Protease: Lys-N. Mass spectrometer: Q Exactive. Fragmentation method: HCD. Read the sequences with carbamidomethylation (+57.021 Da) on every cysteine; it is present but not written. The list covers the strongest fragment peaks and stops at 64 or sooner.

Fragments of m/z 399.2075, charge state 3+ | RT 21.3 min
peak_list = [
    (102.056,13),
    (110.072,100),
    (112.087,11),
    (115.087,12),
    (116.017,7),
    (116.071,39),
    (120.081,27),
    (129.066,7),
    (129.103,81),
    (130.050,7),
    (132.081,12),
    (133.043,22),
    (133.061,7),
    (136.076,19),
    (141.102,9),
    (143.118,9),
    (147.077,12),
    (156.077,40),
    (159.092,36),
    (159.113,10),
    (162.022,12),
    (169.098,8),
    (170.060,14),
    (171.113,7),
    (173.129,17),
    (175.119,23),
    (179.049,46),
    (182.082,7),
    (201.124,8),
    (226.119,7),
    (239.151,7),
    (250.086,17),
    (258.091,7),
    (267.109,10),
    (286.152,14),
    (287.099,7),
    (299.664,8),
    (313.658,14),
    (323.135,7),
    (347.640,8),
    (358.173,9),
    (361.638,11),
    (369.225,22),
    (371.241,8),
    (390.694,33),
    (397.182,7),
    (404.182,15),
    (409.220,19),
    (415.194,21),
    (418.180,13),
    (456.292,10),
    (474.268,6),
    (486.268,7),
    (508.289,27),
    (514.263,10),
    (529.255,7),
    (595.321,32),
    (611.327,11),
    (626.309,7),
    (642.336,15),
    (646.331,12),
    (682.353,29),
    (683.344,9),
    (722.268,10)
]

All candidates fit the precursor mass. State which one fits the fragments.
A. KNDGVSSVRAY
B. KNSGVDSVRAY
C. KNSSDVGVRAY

Answer: A

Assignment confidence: very high, 99%
Matched peaks:
112.087  Imm-R-NH3
136.076  Imm-Y
182.082  y1
226.119  b2-NH3
358.173  b3
397.182  b4-H2O
409.220  y3
415.194  b4
486.268  a5
508.289  y4
514.263  b5
595.321  y5
682.353  y6